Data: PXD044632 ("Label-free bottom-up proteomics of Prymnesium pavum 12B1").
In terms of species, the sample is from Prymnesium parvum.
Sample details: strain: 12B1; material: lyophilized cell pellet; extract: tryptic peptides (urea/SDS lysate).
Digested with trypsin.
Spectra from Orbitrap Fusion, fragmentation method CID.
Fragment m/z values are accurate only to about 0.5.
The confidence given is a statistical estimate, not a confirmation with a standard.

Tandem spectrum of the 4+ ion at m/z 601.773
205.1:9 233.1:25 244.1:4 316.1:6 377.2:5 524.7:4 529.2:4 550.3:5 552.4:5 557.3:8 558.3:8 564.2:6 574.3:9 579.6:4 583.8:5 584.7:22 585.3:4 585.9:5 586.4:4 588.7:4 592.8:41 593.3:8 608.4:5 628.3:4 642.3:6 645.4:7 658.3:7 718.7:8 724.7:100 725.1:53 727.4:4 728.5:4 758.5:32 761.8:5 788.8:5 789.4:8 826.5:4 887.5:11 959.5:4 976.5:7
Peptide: MTPDHPELAELAEGNNGAADHSK (confidence 0.90)
Mods: none; Share of listed intensity explained: 32%; Cleavages seen: 6 of 22; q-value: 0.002; Protein match: NAD-dependent epimerase/dehydratase domain-containing protein (AB1Y20_001196, A0AB34K807); Protein's organism: Prymnesium parvum
Annotation: 205.1 -> a2; 233.1 -> b2; 550.3 -> y11++; 557.3 -> y5; 564.2 -> b5-H2O; 628.3 -> y6; 642.3 -> y13++; 725.1 -> y21+++; 758.5 -> y22+++